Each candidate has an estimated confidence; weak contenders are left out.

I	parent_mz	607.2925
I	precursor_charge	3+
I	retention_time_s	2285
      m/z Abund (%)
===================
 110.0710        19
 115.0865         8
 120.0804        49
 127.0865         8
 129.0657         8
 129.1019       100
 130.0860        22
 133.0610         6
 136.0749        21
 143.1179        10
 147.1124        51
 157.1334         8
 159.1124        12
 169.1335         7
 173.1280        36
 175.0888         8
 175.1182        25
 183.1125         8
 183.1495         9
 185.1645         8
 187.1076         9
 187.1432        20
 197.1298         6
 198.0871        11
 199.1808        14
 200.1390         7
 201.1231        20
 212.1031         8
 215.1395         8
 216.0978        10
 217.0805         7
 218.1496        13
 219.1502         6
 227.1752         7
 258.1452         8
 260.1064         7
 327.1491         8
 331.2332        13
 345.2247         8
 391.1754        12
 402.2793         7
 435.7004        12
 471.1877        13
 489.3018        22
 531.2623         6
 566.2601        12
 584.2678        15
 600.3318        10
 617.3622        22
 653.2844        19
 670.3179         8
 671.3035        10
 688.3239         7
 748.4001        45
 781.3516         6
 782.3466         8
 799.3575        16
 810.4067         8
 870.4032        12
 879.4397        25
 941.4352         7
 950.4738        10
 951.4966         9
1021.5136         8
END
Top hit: NPDGSLSQAAMMQSALAK
Chance of being right: 95%
Modified residues: none; Formula: C74H126N22O27S2; Theoretical neutral mass: 1818.8604 Da; Error: -2.6 ppm; Share of listed intensity explained: 55%; Bonds covered: 13 of 17; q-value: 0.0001; Protein match: ATP-dependent RNA helicase DHX8 (DHX8, Q14562); Taxon: Homo sapiens; Observed mass: 1818.856 Da
Fragment assignments:
  129.10 y1-H2O
  147.11 y1
  748.40 y7
  879.44 y8
  617.36 y6
  130.09 y1-NH3
  489.30 y5
  201.12 y2-NH3
  653.28 b7-H2O
  799.36 b8
  584.27 b6
  218.15 y2
  331.23 y3
  471.19 b5
  870.40 b9
  566.26 b6-H2O
  198.09 SQ-H2O internal
  950.47 y9
  216.10 SQ internal
  600.33 y6-NH3
  671.30 b7
  1021.51 y10
  212.10 b2
  258.15 GSL internal
  941.44 b10
  260.11 MQ internal
  200.14 y2-H2O
  781.35 b8-H2O

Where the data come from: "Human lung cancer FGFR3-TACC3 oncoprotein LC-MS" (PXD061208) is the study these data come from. This sample is of Homo sapiens origin. Proteolytic enzyme: trypsin. The spectra come from Orbitrap Exploris 480, and fragmentation was by HCD.